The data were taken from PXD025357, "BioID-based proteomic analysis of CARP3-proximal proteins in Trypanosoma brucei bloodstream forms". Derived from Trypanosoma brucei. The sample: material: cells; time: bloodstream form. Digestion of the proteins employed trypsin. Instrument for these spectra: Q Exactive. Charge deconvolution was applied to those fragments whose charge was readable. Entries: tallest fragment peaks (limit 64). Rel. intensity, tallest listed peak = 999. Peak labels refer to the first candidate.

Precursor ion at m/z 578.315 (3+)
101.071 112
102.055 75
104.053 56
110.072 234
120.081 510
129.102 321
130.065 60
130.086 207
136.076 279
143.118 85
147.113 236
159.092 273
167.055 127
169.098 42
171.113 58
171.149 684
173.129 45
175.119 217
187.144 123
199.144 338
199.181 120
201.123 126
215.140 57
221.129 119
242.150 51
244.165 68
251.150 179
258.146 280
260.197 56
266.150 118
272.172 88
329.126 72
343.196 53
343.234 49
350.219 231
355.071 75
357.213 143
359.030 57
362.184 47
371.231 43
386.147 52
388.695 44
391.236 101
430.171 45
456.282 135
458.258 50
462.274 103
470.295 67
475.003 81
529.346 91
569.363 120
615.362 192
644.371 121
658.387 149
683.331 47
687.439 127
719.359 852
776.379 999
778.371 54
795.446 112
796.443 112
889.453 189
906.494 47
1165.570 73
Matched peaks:
y1 +K	147.113
y2 +L	260.197
y3 +M	391.236
y4 +A	462.274
y6 +PC[Carbamidomethyl]	719.359
y7 +G	776.379
y7(2+)	388.695
y8 +L	889.453
b2 +VV	199.144
b4 +SG	343.196
b5 +L	456.282
b6 +I	569.363
y1-H2O	129.102
y1-NH3	130.086
a2	171.149
GL-CO internal	143.118
GL internal	171.113
IS-CO internal	173.129
TL-CO internal	187.144
IS internal	201.123
TL internal	215.140
SGL internal	258.146
PC[Carbamidomethyl]A internal	329.126
VSGL internal	357.213
SGLI internal	371.231
GPC[Carbamidomethyl]A internal	386.147
immonium M	104.053
Proposed sequence: VVSGLISSTLGPC[Carbamidomethyl]AMLK
Match confidence: near certain, 99%
Formula: C75H133N19O23S2 | Theoretical neutral mass: 1731.9263 Da | Matched intensity: 55% | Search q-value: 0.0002 | Source protein: T-complex protein 1 subunit gamma (Tb08.28L1.90, Q57YZ8) | Protein positions: 32-48 | Species: Trypanosoma brucei | Measured neutral mass: 1731.923 Da